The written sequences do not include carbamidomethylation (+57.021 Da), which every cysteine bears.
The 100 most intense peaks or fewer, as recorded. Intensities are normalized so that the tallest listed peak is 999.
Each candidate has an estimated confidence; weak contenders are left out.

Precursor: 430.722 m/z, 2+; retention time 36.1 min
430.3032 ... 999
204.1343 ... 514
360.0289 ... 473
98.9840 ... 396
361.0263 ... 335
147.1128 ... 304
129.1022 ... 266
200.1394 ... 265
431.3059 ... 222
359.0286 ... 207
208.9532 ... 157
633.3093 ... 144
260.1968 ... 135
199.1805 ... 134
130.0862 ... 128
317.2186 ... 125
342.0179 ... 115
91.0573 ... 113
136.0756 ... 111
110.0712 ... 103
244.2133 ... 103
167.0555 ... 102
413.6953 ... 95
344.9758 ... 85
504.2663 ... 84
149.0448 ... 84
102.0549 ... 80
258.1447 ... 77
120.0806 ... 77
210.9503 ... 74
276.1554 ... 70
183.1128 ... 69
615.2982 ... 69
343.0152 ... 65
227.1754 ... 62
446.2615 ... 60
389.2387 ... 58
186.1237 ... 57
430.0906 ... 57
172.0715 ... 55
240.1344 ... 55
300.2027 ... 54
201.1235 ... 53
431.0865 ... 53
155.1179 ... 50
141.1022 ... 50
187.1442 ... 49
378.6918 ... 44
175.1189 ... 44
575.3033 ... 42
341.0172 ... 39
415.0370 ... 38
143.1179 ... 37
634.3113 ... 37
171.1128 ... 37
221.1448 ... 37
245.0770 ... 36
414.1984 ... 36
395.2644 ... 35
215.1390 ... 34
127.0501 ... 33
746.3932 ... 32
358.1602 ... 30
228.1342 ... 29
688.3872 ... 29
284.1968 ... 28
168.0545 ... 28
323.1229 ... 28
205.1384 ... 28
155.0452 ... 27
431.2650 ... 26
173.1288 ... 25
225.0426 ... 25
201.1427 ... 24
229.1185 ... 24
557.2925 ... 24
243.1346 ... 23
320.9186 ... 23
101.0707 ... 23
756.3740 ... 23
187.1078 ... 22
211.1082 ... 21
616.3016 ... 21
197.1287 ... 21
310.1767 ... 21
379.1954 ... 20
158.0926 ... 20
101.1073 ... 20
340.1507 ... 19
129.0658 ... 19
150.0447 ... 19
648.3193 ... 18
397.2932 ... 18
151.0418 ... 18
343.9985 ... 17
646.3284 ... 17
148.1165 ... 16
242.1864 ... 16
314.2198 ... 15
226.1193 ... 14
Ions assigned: 101.1073 [Imm-K], 102.0549 [Imm-E], 129.1022 [y1-H2O+], 130.0862 [y1-NH3+], 147.1128 [y1+], 148.1165 [y1+ M+1], 200.1394 [a2+], 201.1427 [a2+ M+1], 211.1082 [b2-NH3+], 228.1342 [b2+], 258.1447 [y2-H2O+], 276.1554 [y2+], 340.1507 [b3-NH3+], 389.2387 [y3+], 504.2663 [y4+], 615.2982 [y5-H2O+], 616.3016 [y5-H2O+ M+1], 633.3093 [y5+], 634.3113 [y5+ M+1], 746.3932 [y6+]
Call: NLEDIEK
Confidence: 0.98
Modified residues: none
Molecular formula: C36H61N9O15
Theoretical neutral mass: 859.4287 Da
Matched intensity: 21%
Observed mass: 859.429 Da
Order not shown by the fragments: none

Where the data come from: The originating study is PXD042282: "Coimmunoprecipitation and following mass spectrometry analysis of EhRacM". Organism of origin: Entamoeba histolytica HM-1:IMSS. Conditions of this sample: strain: HM-1:IMSS; material: trophozoites; genotype: HA-EhRacM overexpression; treatment: DSP crosslinking; medium: BIS medium; extract: anti-HA co-immunoprecipitation eluate. Digest: trypsin. These spectra were measured on Orbitrap Fusion Lumos.